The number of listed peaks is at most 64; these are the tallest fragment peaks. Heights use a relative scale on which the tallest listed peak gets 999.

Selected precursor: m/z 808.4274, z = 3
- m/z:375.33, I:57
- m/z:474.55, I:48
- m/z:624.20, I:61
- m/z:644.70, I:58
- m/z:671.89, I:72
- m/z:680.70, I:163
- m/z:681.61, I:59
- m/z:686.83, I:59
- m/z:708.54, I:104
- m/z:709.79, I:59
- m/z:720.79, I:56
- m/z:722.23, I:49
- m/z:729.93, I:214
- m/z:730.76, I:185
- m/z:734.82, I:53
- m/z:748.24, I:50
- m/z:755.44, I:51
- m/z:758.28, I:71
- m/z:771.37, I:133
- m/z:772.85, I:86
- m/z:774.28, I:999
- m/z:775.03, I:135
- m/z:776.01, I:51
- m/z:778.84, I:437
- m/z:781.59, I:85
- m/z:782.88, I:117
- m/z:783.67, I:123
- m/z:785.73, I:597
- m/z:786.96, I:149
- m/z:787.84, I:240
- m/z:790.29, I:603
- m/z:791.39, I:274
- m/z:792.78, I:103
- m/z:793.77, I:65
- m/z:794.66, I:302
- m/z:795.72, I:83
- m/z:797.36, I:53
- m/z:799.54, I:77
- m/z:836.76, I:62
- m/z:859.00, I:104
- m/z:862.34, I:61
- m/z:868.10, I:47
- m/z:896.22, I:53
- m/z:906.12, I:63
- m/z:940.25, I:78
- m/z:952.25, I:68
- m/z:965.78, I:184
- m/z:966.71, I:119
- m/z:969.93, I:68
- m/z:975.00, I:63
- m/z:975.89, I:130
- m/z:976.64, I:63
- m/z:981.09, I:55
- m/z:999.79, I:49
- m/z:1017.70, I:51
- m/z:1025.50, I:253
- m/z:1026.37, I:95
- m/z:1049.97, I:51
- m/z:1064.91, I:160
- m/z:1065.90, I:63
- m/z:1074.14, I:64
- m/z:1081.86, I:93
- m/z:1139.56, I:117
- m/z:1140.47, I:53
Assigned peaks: y3 +LDK = 375.33 | y4 +V = 474.55 | y6 +YA = 708.54 | y7 +Q = 836.76 | y8 +E = 965.78 | y9 +V = 1064.91 | y13^2 = 783.67 | y16^2 +RPE = 975.00 | b10^2 = 624.20 | b11^2 +L = 680.70 | b13^2 +VE = 794.66 | b15^2 +QY = 940.25 | b16^2 +A = 975.89 | b17^2 +V = 1025.50 | b18^2 +L = 1081.86 | b19^2 +D = 1139.56 | b13-18^2 = 785.73 | y8+i = 966.71 | y9+i = 1065.90
Suggested sequence: GSIW(+31.99)RPEFLQLVEQYAVLDK
Confidence in the match: fair, 80%
Observed mass: 2422.260 Da

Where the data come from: The sample was sourced from Selaginella moellendorffii. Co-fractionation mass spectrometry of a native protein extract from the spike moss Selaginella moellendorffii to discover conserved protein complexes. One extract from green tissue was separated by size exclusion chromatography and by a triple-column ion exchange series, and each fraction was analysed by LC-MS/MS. The sample: run type: fraction series; material: green tissue; extract: native protein extract, size exclusion chromatography; fraction: SEC fraction 04. The peptides come from proteins digested with trypsin. Source instrument: Orbitrap Fusion Lumos. Expect fragment mass errors of up to 0.5 m/z.